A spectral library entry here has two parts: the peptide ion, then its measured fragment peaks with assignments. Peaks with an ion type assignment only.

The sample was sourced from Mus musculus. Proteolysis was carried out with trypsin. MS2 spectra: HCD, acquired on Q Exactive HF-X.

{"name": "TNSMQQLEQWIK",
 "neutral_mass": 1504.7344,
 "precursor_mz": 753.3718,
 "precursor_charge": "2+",
 "mass_to_charge": [104.053, 129.102, 147.113, 216.098, 260.197, 285.119, 303.130, 347.139, 446.275, 574.341, 703.380, 816.463, 927.496, 944.520, 1055.551, 1072.578, 1203.617, 1290.649],
 "rel": [65, 90, 75, 100, 28, 45, 65, 11, 27, 23, 38, 38, 27, 32, 30, 27, 13, 26],
 "label": ["imm. M", "y1-H2O", "y1", "b2", "y2", "b3-H2O", "b3", "int(SMQ)", "y3", "y4", "y5", "y6", "y7-NH3", "y7", "y8-NH3", "y8", "y9", "y10"]}
Confidence: very high, 99%

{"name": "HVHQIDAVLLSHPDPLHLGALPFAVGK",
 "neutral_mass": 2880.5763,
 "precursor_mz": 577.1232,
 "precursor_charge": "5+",
 "mass_to_charge": [204.135, 251.630, 356.183, 365.685, 374.194, 401.202, 450.738, 502.250, 618.359, 660.388, 801.404, 830.434, 859.508, 878.472, 900.463, 972.599, 1109.651],
 "rel": [74, 62, 92, 63, 42, 50, 28, 45, 100, 31, 36, 40, 92, 30, 35, 37, 13],
 "label": ["y2", "b4^2", "b3-H2O", "b6^2", "b3", "b7^2", "b8^2", "b4", "y6", "y13^2", "b7", "b15^2", "y9", "y17^2", "b8", "y10", "y11"]}
Confidence: very high, 99%

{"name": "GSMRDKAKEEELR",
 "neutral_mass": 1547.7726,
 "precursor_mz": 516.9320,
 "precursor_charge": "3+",
 "mass_to_charge": [175.119, 200.140, 258.145, 288.203, 364.679, 373.684, 402.218, 417.248, 437.732, 493.246, 631.295, 657.313, 675.330, 718.366, 728.347, 746.361, 803.425, 874.450],
 "rel": [59, 30, 44, 48, 17, 12, 22, 16, 40, 19, 21, 13, 100, 10, 10, 30, 17, 11],
 "label": ["y1", "int(KA)", "int(KE)", "y2", "b7-H2O^2", "b7^2", "y6^2", "y3", "b8^2", "b9-H2O^2", "b11^2", "b6-H2O", "b6", "a7", "b7-H2O", "b7", "y6", "b8"]}
Confidence: very high, 99%